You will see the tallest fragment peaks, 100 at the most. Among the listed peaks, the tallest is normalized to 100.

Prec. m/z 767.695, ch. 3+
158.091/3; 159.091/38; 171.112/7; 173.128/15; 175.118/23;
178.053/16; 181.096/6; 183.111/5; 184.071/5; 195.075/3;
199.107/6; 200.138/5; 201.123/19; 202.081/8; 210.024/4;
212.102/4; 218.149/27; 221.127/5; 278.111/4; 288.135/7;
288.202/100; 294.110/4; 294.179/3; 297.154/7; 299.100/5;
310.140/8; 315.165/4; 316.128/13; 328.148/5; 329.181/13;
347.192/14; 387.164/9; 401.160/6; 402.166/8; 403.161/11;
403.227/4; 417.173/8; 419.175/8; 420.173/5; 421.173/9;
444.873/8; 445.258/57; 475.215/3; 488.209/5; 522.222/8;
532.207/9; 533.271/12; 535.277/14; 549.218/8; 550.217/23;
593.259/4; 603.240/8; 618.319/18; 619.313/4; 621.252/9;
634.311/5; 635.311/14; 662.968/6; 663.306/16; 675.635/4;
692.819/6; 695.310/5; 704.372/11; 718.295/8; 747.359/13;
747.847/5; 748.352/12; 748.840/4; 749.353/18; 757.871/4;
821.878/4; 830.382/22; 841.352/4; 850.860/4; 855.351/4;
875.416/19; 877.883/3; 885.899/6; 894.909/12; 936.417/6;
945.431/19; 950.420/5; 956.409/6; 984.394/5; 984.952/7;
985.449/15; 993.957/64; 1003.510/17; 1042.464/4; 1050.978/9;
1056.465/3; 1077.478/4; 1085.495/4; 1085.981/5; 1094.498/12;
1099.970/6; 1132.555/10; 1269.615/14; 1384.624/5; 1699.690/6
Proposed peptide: ISNPTEFQN(+0.98)HEKQESQDLR
Estimated confidence: 0.98
Modifications: deamidation on N9
Monoisotopic mass: 2300.0669 Da
Matched intensity: 50%
Bonds covered: 17 of 18
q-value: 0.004
Protein's organism: Homo sapiens
Measured neutral mass: 2300.063 Da
Order not shown by the fragments: F7-Q8
Peaks accounted for:
| m/z | ion |
|---|---|
| 158.091 | y(1)-NH3 |
| 171.112 | internal PT-CO |
| 173.128 | a(2) |
| 175.118 | y(1) |
| 181.096 | internal PT-H2O |
| 183.111 | b(2)-H2O |
| 184.071 | internal SN-H2O |
| 199.107 | internal PT |
| 201.123 | b(2) |
| 202.081 | internal SN |
| 212.102 | internal NP |
| 288.202 | y(2) |
| 297.154 | b(3)-H2O |
| 310.140 | internal PTE-H2O |
| 315.165 | b(3) |
| 328.148 | internal PTE |
| 403.227 | y(3) |
| 475.215 | internal PTEF |
| 618.319 | y(5) |
| 635.311 | y(10) 2+ |
| 692.819 | y(11) 2+ |
| 747.359 | y(6) |
| 747.847 | y(12)-H2O 2+ |
| 821.878 | y(13)-NH3 2+ |
| 830.382 | y(13) 2+ |
| 875.416 | y(7) |
| 885.899 | b(15) 2+ |
| 894.909 | y(14) 2+ |
| 936.417 | y(15)-H2O 2+ |
| 945.431 | y(15) 2+ |
| 984.952 | y(16)-H2O 2+ |
| 985.449 | y(16)-NH3 2+ |
| 993.957 | y(16) 2+ |
| 1003.510 | y(8) |
| 1042.464 | y(17)-NH3 2+ |
| 1050.978 | y(17) 2+ |
| 1085.495 | y(18)-H2O 2+ |
| 1085.981 | y(18)-NH3 2+ |
| 1094.498 | y(18) 2+ |
| 1132.555 | y(9) |
| 1269.615 | y(10) |
| 1384.624 | y(11) |

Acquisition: The sample was taken from Homo sapiens. Experimental condition: strain: MDA-MB-231; material: cell lysate; genotype: stable Flag-NUSAP1 expression; health: triple-negative breast cancer; treatment: MG132; dose: 10 µM; time: 6 h; extract: anti-Flag immunoprecipitation. Protease used: trypsin. The measurements used Q Exactive HF as the mass spectrometer and HCD for fragmentation.